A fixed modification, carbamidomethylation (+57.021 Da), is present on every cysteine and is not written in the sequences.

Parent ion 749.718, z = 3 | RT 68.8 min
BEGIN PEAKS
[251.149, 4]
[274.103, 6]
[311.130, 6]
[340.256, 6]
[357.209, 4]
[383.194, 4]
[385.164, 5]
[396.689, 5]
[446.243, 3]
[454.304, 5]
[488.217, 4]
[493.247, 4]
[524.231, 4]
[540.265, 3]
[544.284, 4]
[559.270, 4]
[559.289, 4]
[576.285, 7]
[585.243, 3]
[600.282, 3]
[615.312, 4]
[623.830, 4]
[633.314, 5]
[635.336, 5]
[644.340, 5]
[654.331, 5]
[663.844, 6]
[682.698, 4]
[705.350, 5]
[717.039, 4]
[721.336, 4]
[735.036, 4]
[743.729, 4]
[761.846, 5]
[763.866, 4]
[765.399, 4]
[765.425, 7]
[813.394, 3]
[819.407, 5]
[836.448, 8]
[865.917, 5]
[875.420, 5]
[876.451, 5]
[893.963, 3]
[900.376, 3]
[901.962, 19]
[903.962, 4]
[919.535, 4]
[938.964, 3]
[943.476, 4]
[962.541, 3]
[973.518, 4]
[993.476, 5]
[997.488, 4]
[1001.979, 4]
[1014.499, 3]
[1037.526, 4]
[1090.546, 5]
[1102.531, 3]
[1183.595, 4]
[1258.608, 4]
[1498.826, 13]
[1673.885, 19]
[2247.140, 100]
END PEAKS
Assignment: TTNKMGELTANLHAYIDQVK (0.90)
Modified residues: none; Formula: C97H159N27O32S; Intensity explained: 18%; Source protein: DUF3570 domain-containing protein (SAMN05444388_12510, A0A1M5W928); Residues the ladder does not order: T1-N3, E7-L8, T9-L12, Y15-K20
Annotated peaks: 765.425 is y6, 836.448 is y7, 973.518 is y8, 901.962 is y16^2, 644.340 is y17^3, 576.285 is b5, 633.314 is b6, 875.420 is b8, 357.209 is y3-NH3, 1183.595 is y10-NH3, 1014.499 is y18-NH3^2, 743.729 is p-H2O^3

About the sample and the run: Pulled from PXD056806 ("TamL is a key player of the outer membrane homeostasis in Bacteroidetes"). The sample originates from Flavobacterium johnsoniae. Sample conditions: medium: CYE medium. The digest was prepared with trypsin. The mass spectrometer was timsTOF Pro.